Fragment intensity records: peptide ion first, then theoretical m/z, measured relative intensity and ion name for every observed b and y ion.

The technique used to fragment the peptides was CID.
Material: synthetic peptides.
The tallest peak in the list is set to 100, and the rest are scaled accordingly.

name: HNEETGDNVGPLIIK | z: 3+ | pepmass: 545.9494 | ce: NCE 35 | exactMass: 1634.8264
mass      intensity label
=============================
260.197   8         y2
292.213   2         y5++
370.257   3         y7++
373.281   1         y3
427.279   4         y8++
449.170   10        b8++
484.792   13        y9++
498.704   100       b9++
510.194   4         b4
527.215   11        b10++
583.418   10        y5
611.242   3         b5
632.284   2         b12++
640.439   88        y6
668.263   2         b6
688.826   10        b13++
739.508   6         y7
745.368   7         b14++
783.290   4         b7
853.551   1         y8
897.333   16        b8

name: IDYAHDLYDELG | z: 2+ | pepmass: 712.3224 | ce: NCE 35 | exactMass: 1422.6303
mass      intensity label
=============================
358.156   4         b6++
433.193   2         y4
553.743   8         b9++
596.256   5         y5
598.267   3         y10++
600.278   3         b5
618.264   54        b10++
674.806   100       b11++
828.389   8         b7
961.426   1         y8
991.452   17        b8
1106.479  7         b9
1195.527  1         y10
1235.521  47        b10

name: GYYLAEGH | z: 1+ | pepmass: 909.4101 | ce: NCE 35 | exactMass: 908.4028
mass      intensity label
=============================
342.141   35        y3
384.155   30        b3
413.178   60        y4
497.239   25        b4
526.262   78        y5
568.277   41        b5
689.325   87        y6
697.319   60        b6
754.341   100       b7
852.389   7         y7

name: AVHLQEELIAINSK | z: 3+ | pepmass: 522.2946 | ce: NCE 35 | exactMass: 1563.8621
mass      intensity label
=============================
266.658   2         y5++
323.200   13        y6++
348.188   6         y3
379.742   4         y7++
404.203   6         b7++
444.263   2         y8++
461.272   100       y4
508.785   14        y9++
532.309   58        y5
549.314   3         b5
552.806   50        b10++
609.348   9         b11++
645.393   29        y6
666.370   2         b12++
678.357   2         b6
709.886   2         b13++
758.477   4         y7
807.400   9         b7
920.484   31        b8
1033.568  2         b9